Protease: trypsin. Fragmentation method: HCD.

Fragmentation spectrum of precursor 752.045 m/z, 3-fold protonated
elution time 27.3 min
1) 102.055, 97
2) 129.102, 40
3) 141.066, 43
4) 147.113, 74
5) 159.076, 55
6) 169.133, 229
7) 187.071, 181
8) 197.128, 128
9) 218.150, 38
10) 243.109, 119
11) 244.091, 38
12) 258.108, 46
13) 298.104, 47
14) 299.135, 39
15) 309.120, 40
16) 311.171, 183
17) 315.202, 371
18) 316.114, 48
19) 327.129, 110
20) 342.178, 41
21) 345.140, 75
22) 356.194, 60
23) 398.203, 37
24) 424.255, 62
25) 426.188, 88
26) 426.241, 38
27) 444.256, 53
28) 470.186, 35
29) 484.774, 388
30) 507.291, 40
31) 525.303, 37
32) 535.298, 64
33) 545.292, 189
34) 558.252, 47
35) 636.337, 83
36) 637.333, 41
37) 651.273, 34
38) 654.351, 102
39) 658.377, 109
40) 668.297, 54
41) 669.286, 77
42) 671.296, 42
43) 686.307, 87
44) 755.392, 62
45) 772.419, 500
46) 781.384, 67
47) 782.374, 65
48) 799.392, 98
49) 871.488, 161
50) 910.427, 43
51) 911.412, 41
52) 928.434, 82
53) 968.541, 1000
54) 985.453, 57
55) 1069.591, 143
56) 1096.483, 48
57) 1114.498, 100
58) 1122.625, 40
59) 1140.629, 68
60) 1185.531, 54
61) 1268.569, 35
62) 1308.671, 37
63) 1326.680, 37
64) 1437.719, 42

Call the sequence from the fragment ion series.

Precursor (3+) at m/z 752.045: neutral mass 2253.113 Da.

Series: y; read from: C-terminus; start: water plus a proton (19.018):
y1 147.113: +128.095 = K
y2 218.150: +71.037 = A
y3 315.202: +97.052 = P
y5 545.292: +230.090 = a gap that fits E + T, or M + V (order open)
y6 658.377: +113.085 = L/I
y7 772.419: +114.042 = N
y8 871.488: +99.069 = V
y9 968.541: +97.053 = P
y10 1069.591: +101.050 = T
y11 1140.629: +71.038 = A
y13 1326.680: +186.051 = a gap that fits A + D, or E + G (order open)
Delta mass, final y ion to intact peptide (MH+): 927.44 = an unread stretch

Here is the b series, read from the N-terminus and starting from a proton (1.007):
b? 187.071: +186.064 = a gap that fits W, or A + D, or E + G (order open)
b? 244.091: +57.020 = G
b? 345.140: +101.049 = T
b? 558.252: +213.112 = a gap that fits G + R, or N + V (order open)
b? 686.307: +128.055 = Q
b? 799.392: +113.085 = L/I
b? 928.434: +129.042 = E
b? 985.453: +57.019 = G
b? 1114.498: +129.045 = E
b? 1185.531: +71.033 = A

Combined: {186.064}GT{213.112}QLEGEATPVNL{230.090}PAK. These steps give only the mass of each gap. Each L may be isoleucine.

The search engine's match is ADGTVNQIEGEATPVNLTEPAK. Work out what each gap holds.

186.064: AD, 186.064 by calculation
213.112: VN, 213.111 by calculation
230.090: TE, 230.090 by calculation
The peptide's calculated mass is 2253.112 Da.

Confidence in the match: 0.99
Assigned peaks:
ion	m/z
y1 +K	147.113
y2 +A	218.150
y3 +P	315.202
y5 +TE	545.292
y6 +L	658.377
y7 +N	772.419
y8 +V	871.488
y9 +P	968.541
y9^2	484.774
y10 +T	1069.591
y10^2	535.298
y11 +A	1140.629
y13 +GE	1326.680
b2 +AD	187.071
b3 +G	244.091
b4 +T	345.140
b6 +VN	558.252
b7 +Q	686.307
b8 +I	799.392
b9 +E	928.434
b10 +G	985.453
b11 +E	1114.498
b12 +A	1185.531
y1-18	129.102
y7-17	755.392
y11-18	1122.625
y13-18	1308.671
y14-18	1437.719
b4-18	327.129
b7-18	668.297
b7-17	669.286
b8-18	781.384
b8-17	782.374
b9-18	910.427
b9-17	911.412
b11-18	1096.483
b13-18	1268.569
a2	159.076
int. PV-28	169.133
int. PV	197.128
int. NQ	243.109
int. GEA	258.108
int. EGE-18	298.104
int. PVN	311.171
int. EGE	316.114
int. VNQ	342.178
int. NQI	356.194
int. PVNL	424.255
int. PVNLT	525.303
Imm-E	102.055